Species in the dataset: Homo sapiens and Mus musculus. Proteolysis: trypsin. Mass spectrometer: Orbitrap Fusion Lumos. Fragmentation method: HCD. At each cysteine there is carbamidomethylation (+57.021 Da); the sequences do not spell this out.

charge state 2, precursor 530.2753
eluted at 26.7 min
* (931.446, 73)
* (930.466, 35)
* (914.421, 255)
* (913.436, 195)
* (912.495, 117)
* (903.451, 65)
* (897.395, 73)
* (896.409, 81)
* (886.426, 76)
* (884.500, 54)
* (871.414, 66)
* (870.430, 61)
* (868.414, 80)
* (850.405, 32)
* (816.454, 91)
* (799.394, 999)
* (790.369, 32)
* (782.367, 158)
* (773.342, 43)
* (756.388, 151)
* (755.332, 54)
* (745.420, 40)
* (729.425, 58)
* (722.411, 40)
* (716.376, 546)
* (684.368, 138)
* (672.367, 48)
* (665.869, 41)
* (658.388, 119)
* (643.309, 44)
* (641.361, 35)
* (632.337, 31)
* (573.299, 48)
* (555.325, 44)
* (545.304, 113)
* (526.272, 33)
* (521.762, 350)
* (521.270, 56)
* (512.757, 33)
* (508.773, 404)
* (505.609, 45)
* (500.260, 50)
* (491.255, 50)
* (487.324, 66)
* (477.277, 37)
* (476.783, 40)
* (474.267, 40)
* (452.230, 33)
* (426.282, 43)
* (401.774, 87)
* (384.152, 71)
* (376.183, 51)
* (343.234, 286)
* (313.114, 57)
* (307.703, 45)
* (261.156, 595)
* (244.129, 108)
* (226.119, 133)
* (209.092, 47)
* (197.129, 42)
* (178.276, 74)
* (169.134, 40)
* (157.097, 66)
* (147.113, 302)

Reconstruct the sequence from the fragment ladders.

Precursor (2+) at m/z 530.2753: neutral mass 1058.536 Da.

Start at 19.018 (water plus a proton) and follow the y series from the C-terminus:
y1 147.113: +128.095 = K
y2 261.156: +114.043 = N
y3 376.183: +115.027 = D
y? 790.369: +414.186 = a gap, not read here
y? 903.451: +113.082 = L/I
Going from the last y ion to the whole peptide (MH+): 156.09 = a gap that fits R, or G + V (order open)

b series, read from the N-terminus, beginning at a proton (1.007):
b? 157.097: +156.090 = a gap that fits R, or G + V (order open)
b? 426.282: +269.185 = a gap that fits L/I + R (order open)
b? 555.325: +129.043 = E
b? 684.368: +129.043 = E
b? 799.394: +115.026 = D
b? 913.436: +114.042 = N
Subtract the last b ion from the whole peptide (MH+, less water): 128.10 = K

Given the precursor mass, the b ion at 426.282 and the y ion at 790.369 break bonds that are 156.10 apart: R

These singly charged ions give only part of the sequence: <gap 156.090>LREEDNK. Leu and Ile weigh the same, so both are written L.

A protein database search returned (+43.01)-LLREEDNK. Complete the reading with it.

Gap 156.090 -> (+43.01)-L (156.090)
Total: 1058.536 Da calculated, 1058.536 Da from the precursor.

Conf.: fairly confident, 85%
Peaks accounted for: 147.113 is y1, 261.156 is y2, 376.183 is y3, 790.369 is y6, 903.451 is y7, 452.230 is y7^2, 157.097 is b1, 426.282 is b3, 555.325 is b4, 684.368 is b5, 799.394 is b6, 913.436 is b7, 244.129 is y2-NH3, 773.342 is y6-NH3, 886.426 is y7-NH3, 782.367 is b6-NH3, 896.409 is b7-NH3, 521.270 is precursor-H2O^2, 521.762 is precursor-NH3^2